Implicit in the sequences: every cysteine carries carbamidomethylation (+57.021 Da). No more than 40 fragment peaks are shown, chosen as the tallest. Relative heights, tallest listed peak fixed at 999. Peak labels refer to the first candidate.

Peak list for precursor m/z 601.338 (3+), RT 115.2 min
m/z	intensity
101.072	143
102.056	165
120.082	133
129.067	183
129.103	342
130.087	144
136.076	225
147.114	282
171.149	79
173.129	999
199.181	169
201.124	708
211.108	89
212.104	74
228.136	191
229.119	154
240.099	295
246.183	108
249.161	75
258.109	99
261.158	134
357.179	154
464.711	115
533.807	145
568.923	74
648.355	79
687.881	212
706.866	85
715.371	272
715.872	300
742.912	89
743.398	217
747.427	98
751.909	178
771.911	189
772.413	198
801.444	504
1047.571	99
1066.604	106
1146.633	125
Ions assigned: 147.114 is y1, 246.183 is y2, 648.355 is y6, 747.427 is y7, 1047.571 is y10, 1146.633 is y11, 687.881 is y13++, 751.909 is y14++, 801.444 is y15++, 201.124 is b2, 129.103 is y1-H2O, 130.087 is y1-NH3, 742.912 is y14-H2O++, 743.398 is y14-NH3++, 173.129 is a2, 211.108 is EV-H2O internal, 228.136 is VQ internal, 229.119 is EV internal, 240.099 is QE-H2O internal, 258.109 is QE internal, 357.179 is VQE internal, 101.072 is imm. Q, 102.056 is imm. E
Best hit: TVVQEVVDGKVVSSEVK 99%
Calculated monoisotopic mass: 1800.9833 Da; Share of listed intensity explained: 68%; Backbone bonds with an ion: 9 of 16; Taxon: Homo sapiens; Observed mass: 1800.992 Da; Stretches of unproven order: T1-V2, E5-V6, D8-K10, V12-E15

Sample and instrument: Source organism: Homo sapiens. Conditions of this sample: material: colorectal tissue, microdissected cells (FFPE); clinical group: adenoma. Proteolysis was carried out with trypsin. MS2 fragmentation method: HCD.